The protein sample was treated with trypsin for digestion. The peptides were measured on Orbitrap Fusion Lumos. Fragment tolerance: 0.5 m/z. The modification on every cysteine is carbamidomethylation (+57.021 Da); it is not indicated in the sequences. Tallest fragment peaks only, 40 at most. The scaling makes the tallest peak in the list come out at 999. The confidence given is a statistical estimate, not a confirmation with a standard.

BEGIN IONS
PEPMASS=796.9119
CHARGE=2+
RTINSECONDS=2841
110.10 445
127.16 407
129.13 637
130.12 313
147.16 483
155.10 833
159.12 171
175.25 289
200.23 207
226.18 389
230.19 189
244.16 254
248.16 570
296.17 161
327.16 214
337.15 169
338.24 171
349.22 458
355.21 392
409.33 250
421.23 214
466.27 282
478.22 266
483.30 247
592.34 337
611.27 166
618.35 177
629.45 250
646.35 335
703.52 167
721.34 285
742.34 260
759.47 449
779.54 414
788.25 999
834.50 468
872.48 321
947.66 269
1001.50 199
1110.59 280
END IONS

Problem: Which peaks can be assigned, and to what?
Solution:
mz,ion
788.25,parent-H2O^2+
155.10,b(1)
129.13,y(1)-H2O
248.16,y(2)
147.16,y(1)
834.50,y(7)
349.22,y(3)
759.47,b(6)
127.16,a(1)
355.21,b(3)
226.18,b(2)
592.34,y(5)
646.35,b(5)
872.48,b(7)
721.34,y(6)
466.27,b(4)-NH3
1110.59,y(9)
947.66,y(8)
478.22,y(4)
742.34,b(6)-NH3
629.45,b(5)-NH3
483.30,b(4)
327.16,a(3)
1001.50,b(8)
230.19,y(2)-H2O
618.35,a(5)
338.24,b(3)-NH3
337.15,b(3)-H2O

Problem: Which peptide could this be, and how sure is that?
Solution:
1. [Delta:H(2)C(2)]-KAEQYLLENETTK (highly likely, 85%)

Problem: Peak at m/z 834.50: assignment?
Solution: Ion y(7) is the peak at m/z 834.50: the last 7 residues (LENETTK), charge 1+.

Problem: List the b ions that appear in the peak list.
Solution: b1, b2, b3, b4, b5, b6, b7 and b8.

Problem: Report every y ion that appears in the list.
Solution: y1, y2, y3, y4, y5, y6, y7, y8 and y9.